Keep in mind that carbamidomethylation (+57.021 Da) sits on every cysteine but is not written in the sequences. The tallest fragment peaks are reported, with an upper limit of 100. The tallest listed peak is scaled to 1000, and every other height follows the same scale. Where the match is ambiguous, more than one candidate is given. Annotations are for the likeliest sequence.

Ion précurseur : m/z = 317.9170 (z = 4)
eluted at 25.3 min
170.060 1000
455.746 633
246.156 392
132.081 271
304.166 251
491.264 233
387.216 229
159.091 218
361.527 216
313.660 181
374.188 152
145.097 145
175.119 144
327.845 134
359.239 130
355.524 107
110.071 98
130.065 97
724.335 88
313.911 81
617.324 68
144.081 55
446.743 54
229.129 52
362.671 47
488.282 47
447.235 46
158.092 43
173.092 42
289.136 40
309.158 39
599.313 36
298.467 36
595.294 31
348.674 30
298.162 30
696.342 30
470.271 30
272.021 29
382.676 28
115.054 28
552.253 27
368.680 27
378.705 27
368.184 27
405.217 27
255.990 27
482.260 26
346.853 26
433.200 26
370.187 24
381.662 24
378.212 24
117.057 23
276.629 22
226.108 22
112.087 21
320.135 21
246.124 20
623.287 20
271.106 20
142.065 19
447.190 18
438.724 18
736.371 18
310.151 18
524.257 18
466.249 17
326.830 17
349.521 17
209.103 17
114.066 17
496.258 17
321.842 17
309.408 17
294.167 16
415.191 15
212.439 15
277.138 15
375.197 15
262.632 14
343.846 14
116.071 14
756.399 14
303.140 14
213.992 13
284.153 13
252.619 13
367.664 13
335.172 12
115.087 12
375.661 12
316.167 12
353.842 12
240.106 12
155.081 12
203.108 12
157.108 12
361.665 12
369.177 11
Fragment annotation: y1 +R 175.119 | y2 +A 246.156 | y3 +I 359.239 | y4 +E 488.282 | y5 +E 617.324 | y6(2+) +R 387.216 | y7(2+) +H 455.746 | y7(3+) 304.166 | y8(2+) +A 491.264 | y8(3+) 327.845 | y9(3+) +T 361.527 | y1-H2O 157.108 | y1-NH3 158.092 | y2-NH3 229.129 | y4-H2O 470.271 | y5-H2O 599.313 | y6-NH3 756.399 | y6-H2O(2+) 378.212 | y6-NH3(2+) 378.705 | y7-H2O(2+) 446.743 | y7-NH3(2+) 447.235 | y8-H2O(2+) 482.260 | b6-NH3(2+) 382.676 | precursor-NH3(4+) 313.660 | internal-TA-CO 145.097 | internal-TA-H2O 155.081 | internal-TA 173.092 | internal-AH 209.103 | internal-HR 294.167 | internal-TAH 310.151 | internal-REE 415.191 | internal-TAHR 466.249 | internal-HREE 552.253 | H immonium 110.071 | R-NH3 immonium 112.087 | W immonium 159.091 | precursor-NH3(4+)+i 313.911
Best match: WTAHREEIAR, firm, 99%
Modifications: none | Theoretical neutral mass: 1267.6422 Da | Precursor mass error: -2.6 ppm | Matched intensity: 56% | Observed mass: 1267.639 Da

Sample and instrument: Material from Homo sapiens was analysed. Fragmentation method: HCD.